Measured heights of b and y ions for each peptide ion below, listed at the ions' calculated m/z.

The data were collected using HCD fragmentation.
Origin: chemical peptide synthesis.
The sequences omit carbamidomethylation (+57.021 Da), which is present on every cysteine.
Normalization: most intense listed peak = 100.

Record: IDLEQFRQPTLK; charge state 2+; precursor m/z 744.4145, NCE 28
147.1128 15 y1
229.1183 10 b2
260.1969 13 y2
342.2024 7 b3
361.2445 1 y3
458.2973 18 y4
471.2449 5 b4
509.2956 8 y8^2
515.7695 5 b8^2
573.8170 5 y9^2
586.3559 3 y5
599.3035 3 b5
614.8196 7 b10^2
630.3589 100 y10^2
671.3617 2 b11^2
687.8724 17 y11^2
742.4570 9 y6
746.3719 2 b6
889.5254 10 y7
902.4730 9 b7
1017.5840 11 y8
1030.5316 18 b8
1146.6266 7 y9
1228.6321 11 b10
1259.7107 2 y10
1341.7162 14 b11
1374.7375 2 y11

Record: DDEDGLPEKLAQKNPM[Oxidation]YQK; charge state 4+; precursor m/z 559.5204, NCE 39
147.1128 46 y1
231.0612 100 b2
275.1714 18 y2
341.6651 19 y5^2
360.1038 12 b3
438.2347 35 y3
462.7340 3 y7^2
475.1307 2 b4
498.5975 2 y12^3
530.9485 25 y13^3
532.1522 3 b5
562.2819 9 y9^2
585.2701 8 y4
618.8239 5 y10^2
682.3229 69 y5
682.8714 20 y11^2
747.3927 17 y12^2
795.9191 31 y13^2
924.4608 12 y7
1052.5193 6 y8
1123.5564 10 y9
1236.6405 6 y10

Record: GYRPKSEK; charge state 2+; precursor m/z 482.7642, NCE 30
147.1128 100 y1
363.1874 22 y3
377.1932 43 b3
409.7114 13 b7^2
454.2534 20 y7^2
588.3351 18 y5
602.3409 36 b5
689.3729 13 b6
818.4155 66 b7

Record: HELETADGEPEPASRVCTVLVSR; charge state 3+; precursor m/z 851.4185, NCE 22
267.1088 97 b2
380.1928 21 b3
509.2354 30 b4
610.2831 13 b5
672.8745 35 y12^2
681.3203 14 b6
785.9221 89 y14^2
796.3472 41 b7
878.9542 66 y16^2
936.4677 25 y17^2
971.9862 43 y18^2
982.4113 23 b9
1022.5100 31 y19^2
1087.0314 34 y20^2
1143.5734 100 y21^2
1208.0946 26 y22^2

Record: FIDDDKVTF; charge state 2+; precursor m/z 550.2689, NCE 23
166.0863 14 y1
261.1598 36 b2
267.1339 12 y2
366.2024 1 y3
376.1867 5 b3
417.2056 1 b7^2
467.7295 6 b8^2
476.7347 3 y8^2
491.2137 2 b4
494.2973 1 y4
606.2406 1 b5
609.3243 4 y5
724.3512 7 y6
734.3356 2 b6
833.4039 12 b7
839.3781 100 y7
934.4517 14 b8
952.4622 7 y8

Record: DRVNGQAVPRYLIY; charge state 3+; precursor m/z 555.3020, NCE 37
182.0812 100 y1
271.6377 6 b5^2
272.1353 7 b2
295.1652 11 y2
335.6670 2 b6^2
371.1855 8 b7^2
485.2467 5 b4
542.2681 10 b5
547.2967 39 b10^2
628.8284 32 b11^2
670.3267 27 b6
685.3704 59 b12^2
727.4138 3 y5
741.3638 48 b7
741.9124 13 b13^2
824.4665 76 y6
840.4323 10 b8
923.5349 4 y7
937.4850 2 b9
994.5720 7 y8

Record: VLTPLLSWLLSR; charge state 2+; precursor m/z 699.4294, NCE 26
175.1190 6 y1
213.1598 42 b2
262.1510 5 y2
314.2074 33 b3
375.2350 5 y3
381.2189 2 y6^2
411.2602 2 b4
488.3191 4 y4
494.3029 1 y8^2
524.3442 4 b5
542.8293 100 y9^2
593.3531 78 y10^2
637.4283 4 b6
674.3984 9 y5
761.4304 28 y6
874.5145 20 y7
910.5397 2 b8
987.5986 10 y8
1084.6514 98 y9
1185.6990 34 y10
1298.7831 2 y11

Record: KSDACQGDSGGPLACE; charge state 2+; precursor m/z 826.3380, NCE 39
148.0604 9 y1
216.1343 3 b2
308.0911 100 y2
331.1612 7 b3
379.1282 9 y3
402.1983 8 b4
431.6716 2 b8^2
475.1876 3 b9^2
492.2122 1 y4
503.6984 3 b10^2
532.2091 4 b11^2
562.2290 10 b5
580.7355 2 b12^2
589.2650 9 y5
646.2865 1 y6
690.2875 8 b6
747.3090 5 b7
790.3400 1 y8
862.3359 12 b8
949.3680 2 b9
1006.3895 3 b10
1063.4109 46 b11
1273.5477 2 b13

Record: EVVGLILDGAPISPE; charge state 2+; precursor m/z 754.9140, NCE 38
148.0604 4 y1
229.1183 6 b2
245.1132 100 y2
328.1867 2 b3
332.1452 19 y3
385.2082 6 b4
498.2922 9 b5
542.2820 4 y5
611.3763 4 b6
613.3192 1 y6
670.3406 1 y7
724.4603 1 b7
839.4873 1 b8
896.5088 1 b9
967.5459 1 b10

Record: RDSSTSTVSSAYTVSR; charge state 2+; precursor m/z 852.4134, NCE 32
175.1190 100 y1
262.1510 12 y2
272.1353 86 b2
361.2194 16 y3
417.7012 12 b8^2
547.2471 14 b5
625.3304 10 y5
672.3073 17 b13^2
735.3268 15 b7
783.3995 15 y7
834.3952 66 b8
870.4316 42 y8
921.4272 23 b9
969.5000 19 y9
1070.5476 16 y10
1079.4963 54 b11
1157.5797 11 y11
1242.5597 23 b12
1258.6273 9 y12
1343.6074 32 b13
1345.6594 16 y13
1432.6914 67 y14
1442.6758 25 b14
1529.7078 38 b15
1547.7184 47 y15

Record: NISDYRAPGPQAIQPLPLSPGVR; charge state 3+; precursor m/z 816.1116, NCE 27
175.1190 7 y1
228.1343 19 b2
363.2189 14 y7^2
428.2616 6 y4
430.1932 3 b4
468.2873 7 y9^2
515.2936 5 y5
532.3166 4 y10^2
600.2938 13 b11^2
635.8124 39 b12^2
692.3544 13 b13^2
725.4304 39 y7
749.3577 8 b6
813.9699 4 y16^2
820.3948 12 b7
838.5145 4 y8
861.4521 3 b16^2
935.5673 100 y9
974.4690 4 b9
1009.0707 5 y19^2
1063.6259 19 y10
1110.1002 21 y21^2
1270.6174 7 b12
1383.7015 11 b13
1511.7601 9 b14

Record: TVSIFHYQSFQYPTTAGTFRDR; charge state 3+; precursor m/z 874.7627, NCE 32
175.1190 100 y1
201.1234 61 b2
288.1554 33 b3
297.1613 9 y4^2
401.2395 6 b4
561.2885 21 y10^2
642.8202 10 y11^2
685.3668 34 b6
780.3837 16 y13^2
822.4217 10 y7
823.8997 34 y14^2
848.4301 14 b7
887.9290 37 y15^2
969.4607 82 y16^2
1037.9901 52 y17^2
1111.5243 57 y18^2
1121.5698 10 y10
1211.5824 43 y20^2

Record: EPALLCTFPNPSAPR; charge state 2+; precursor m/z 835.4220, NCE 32
175.1190 2 y1
227.1026 3 b2
272.1717 16 y2
298.1397 10 b3
343.2088 5 y3
411.2238 11 b4
430.2408 2 y4
443.2325 1 y8^2
524.3079 8 b5
527.2936 22 y5
573.7717 1 y10^2
641.3365 5 y6
684.3385 2 b6
686.8557 1 y12^2
738.3893 87 y7
770.9007 2 y14^2
785.3862 2 b7
885.4577 32 y8
932.4546 2 b8
986.5054 47 y9
1146.5360 100 y10
1259.6201 57 y11
1372.7042 12 y12
1443.7413 7 y13